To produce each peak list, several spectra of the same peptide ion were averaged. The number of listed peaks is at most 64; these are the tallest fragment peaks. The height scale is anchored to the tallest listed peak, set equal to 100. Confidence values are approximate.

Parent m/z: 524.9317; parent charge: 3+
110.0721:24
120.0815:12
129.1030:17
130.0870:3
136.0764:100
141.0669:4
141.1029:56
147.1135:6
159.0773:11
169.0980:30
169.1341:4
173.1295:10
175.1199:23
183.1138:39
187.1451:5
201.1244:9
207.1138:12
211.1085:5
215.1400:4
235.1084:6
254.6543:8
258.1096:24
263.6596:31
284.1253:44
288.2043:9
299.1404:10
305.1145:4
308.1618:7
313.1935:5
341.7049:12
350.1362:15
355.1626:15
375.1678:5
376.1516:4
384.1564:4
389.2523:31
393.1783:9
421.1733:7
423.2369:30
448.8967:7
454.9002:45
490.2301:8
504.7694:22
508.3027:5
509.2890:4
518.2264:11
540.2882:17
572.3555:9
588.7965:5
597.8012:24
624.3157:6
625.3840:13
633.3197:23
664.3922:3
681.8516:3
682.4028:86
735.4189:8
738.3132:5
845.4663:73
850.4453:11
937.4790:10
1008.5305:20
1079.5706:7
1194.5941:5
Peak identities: imm. H = 110.0721 | imm. Y = 136.0764 | int PA-CO = 141.1029 | int PA = 169.0980 | y1 = 175.1199 | a2 = 183.1138 | int TL-CO = 187.1451 | int AY-CO = 207.1138 | b2 = 211.1085 | int TL = 215.1400 | int AY = 235.1084 | y4-H2O++ = 254.6543 | int ADA = 258.1096 | y4++ = 263.6596 | int PAD = 284.1253 | y2 = 288.2043 | b3 = 308.1618 | y5++ = 313.1935 | y6++ = 341.7049 | int DAY = 350.1362 | int PADA = 355.1626 | int YYG = 384.1564 | y3 = 389.2523 | int ADAY = 421.1733 | y7++ = 423.2369 | y12+++ = 454.9002 | y8++ = 504.7694 | y4-H2O = 508.3027 | y4-NH3 = 509.2890 | int PADAY = 518.2264 | y9++ = 540.2882 | y10-H2O++ = 588.7965 | y10++ = 597.8012 | y11-H2O++ = 624.3157 | y5 = 625.3840 | y11++ = 633.3197 | y6-H2O = 664.3922 | y12++ = 681.8516 | y6 = 682.4028 | y7 = 845.4663 | y8 = 1008.5305 | y9 = 1079.5706 | y10 = 1194.5941
Proposed sequence: E[Glu->pyro-Glu]VPADAYYGVHTLR (99%)
Formula: C72H105N19O21 | Theoretical neutral mass: 1571.7732 Da | Matched intensity: 85% | Backbone bonds with an ion: 12 of 13 | Protein match: Aspartate ammonia-lyase (aspA, P0AC38) | Position in protein: 16-29 | Species: Escherichia coli

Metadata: Species sampled: Escherichia coli. The method of fragmentation was HCD.